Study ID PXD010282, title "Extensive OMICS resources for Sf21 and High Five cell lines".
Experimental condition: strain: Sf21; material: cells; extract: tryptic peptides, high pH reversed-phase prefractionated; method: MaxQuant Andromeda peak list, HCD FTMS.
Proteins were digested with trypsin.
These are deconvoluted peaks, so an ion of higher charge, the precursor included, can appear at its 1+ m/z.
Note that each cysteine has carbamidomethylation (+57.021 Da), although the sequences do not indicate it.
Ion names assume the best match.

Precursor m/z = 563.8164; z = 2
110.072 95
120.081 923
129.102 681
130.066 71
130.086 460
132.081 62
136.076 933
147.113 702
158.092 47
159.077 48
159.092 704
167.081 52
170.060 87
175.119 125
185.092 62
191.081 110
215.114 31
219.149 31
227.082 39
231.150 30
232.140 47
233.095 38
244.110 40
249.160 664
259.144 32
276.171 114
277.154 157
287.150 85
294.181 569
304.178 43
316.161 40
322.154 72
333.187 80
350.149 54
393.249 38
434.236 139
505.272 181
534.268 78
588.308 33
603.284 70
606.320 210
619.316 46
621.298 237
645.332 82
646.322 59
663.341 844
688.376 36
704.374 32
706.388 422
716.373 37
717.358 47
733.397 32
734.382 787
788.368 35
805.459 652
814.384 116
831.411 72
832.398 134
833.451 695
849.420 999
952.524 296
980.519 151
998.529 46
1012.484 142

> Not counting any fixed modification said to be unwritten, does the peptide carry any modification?
No modifications to list.

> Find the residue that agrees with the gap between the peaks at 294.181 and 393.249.
The match is valine (V): gap 99.068, residue mass 99.068.

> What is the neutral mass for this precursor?
Applying (m/z − 1.00728) × 2 yields 1125.618 Da.

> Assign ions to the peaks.
m/z 120.081: imm F
m/z 129.102: y1-H2O
m/z 130.086: y1-NH3
m/z 147.113: y1
m/z 276.171: y2-H2O
m/z 277.154: y2-NH3
m/z 287.150: b2-NH3
m/z 294.181: y2
m/z 304.178: b2
m/z 393.249: y3
m/z 534.268: b4
m/z 603.284: b5-H2O
m/z 621.298: b5
m/z 706.388: a6
m/z 716.373: b6-H2O
m/z 717.358: b6-NH3
m/z 734.382: b6
m/z 805.459: a7
m/z 833.451: b7
m/z 952.524: a8
m/z 980.519: b8

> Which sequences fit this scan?
FRTESLVFK, 99%

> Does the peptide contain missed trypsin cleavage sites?
Yes, 1; the enzyme did not cut after R2.

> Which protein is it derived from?
SFRICE_009150 (SFRICE_009150, A0A2H1WUW8, Spodoptera frugiperda), residues 332 to 340; it is shared, with other genes numbering 2.

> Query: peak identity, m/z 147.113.
m/z 147.113 represents y1, namely the last residue (K), charge 1+.

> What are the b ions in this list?
b2, b4, b5, b6, b7 and b8.